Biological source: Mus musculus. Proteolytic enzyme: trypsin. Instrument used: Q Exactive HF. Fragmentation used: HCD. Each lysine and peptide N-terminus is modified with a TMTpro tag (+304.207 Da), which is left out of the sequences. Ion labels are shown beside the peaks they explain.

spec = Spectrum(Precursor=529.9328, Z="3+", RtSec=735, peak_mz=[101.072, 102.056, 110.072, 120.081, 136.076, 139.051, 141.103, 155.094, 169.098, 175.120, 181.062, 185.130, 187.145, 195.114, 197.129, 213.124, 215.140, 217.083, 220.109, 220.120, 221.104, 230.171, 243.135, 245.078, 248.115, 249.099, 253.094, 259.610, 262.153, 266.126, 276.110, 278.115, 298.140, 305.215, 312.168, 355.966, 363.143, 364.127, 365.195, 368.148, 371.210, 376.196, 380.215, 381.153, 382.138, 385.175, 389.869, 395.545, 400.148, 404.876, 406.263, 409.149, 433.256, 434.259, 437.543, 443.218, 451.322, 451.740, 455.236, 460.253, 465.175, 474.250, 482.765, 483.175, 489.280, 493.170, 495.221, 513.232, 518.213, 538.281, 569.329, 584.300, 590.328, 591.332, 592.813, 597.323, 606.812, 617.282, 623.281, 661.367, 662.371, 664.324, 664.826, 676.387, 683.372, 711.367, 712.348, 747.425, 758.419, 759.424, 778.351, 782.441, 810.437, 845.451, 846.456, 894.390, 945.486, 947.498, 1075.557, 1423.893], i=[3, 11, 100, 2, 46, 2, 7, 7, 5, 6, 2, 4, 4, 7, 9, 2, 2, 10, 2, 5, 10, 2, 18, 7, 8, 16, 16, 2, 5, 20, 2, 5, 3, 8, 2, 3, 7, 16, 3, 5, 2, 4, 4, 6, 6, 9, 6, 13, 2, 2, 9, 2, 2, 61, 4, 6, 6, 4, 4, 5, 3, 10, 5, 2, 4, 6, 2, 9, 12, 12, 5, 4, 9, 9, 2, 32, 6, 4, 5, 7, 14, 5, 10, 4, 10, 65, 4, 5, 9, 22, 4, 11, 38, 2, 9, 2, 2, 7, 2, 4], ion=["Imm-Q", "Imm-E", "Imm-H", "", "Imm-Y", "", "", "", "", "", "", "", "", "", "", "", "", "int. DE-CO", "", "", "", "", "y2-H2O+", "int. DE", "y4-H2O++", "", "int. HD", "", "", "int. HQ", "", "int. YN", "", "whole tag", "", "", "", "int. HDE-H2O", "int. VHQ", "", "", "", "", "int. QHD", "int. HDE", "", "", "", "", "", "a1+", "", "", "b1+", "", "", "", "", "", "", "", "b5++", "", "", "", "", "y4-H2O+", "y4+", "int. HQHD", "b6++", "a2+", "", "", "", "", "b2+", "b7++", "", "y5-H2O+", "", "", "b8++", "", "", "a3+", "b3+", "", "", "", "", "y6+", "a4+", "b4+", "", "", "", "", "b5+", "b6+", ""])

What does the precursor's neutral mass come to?
1586.777 Da, i.e. (m/z − 1.00728) × 3.

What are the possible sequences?
EYNVHQHDEL (99%)

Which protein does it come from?
Peptidyl-prolyl cis-trans isomerase FKBP7 (Fkbp7, O54998), residues 209 to 218.

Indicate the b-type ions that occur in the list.
b1, b2, b3, b4, b5, b6, b7 and b8.

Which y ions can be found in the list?
y4 and y6.